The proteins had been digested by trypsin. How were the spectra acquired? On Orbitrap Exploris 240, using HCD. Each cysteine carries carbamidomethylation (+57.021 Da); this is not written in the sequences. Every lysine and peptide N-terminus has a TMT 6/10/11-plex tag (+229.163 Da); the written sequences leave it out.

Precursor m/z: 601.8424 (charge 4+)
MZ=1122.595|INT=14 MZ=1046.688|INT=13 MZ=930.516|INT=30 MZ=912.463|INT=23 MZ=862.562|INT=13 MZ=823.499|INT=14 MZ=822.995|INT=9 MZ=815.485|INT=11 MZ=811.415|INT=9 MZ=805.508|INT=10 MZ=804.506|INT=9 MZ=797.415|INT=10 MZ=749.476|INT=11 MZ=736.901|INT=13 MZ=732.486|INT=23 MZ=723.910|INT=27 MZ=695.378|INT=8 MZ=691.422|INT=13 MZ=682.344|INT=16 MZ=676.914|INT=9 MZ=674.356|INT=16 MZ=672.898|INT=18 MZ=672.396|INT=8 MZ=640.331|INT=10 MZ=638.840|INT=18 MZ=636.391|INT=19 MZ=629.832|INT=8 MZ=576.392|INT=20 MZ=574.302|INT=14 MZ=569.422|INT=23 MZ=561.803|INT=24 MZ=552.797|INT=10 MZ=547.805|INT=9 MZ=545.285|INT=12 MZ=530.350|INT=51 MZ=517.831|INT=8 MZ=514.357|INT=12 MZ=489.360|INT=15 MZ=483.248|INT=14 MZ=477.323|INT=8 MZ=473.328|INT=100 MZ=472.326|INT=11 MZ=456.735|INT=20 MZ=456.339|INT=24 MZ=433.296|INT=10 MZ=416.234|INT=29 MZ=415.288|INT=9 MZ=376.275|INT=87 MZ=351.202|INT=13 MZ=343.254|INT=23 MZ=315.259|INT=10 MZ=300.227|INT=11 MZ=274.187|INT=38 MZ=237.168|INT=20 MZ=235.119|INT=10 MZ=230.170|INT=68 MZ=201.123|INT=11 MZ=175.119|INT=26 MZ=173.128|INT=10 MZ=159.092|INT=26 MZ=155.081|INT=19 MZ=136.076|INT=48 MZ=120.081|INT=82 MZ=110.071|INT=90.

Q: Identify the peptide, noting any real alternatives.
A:
1) SLEDHTPLPGITVGDIGPK (99%)

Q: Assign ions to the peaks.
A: y2 = 473.328; immonium H = 110.071; y1 = 376.275; tag ion = 230.170; y3 = 530.350; b8++ = 561.803; b6 = 912.463; y2++ = 237.168; b6++ = 456.735; b10++ = 638.840; b4 = 674.356; b8 = 1122.595; b12-H2O++ = 736.901; y6 = 815.485; b8-H2O++ = 552.797; b5 = 811.415; b10-H2O++ = 629.832; b11++ = 695.378

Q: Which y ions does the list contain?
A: y1, y2, y3 and y6.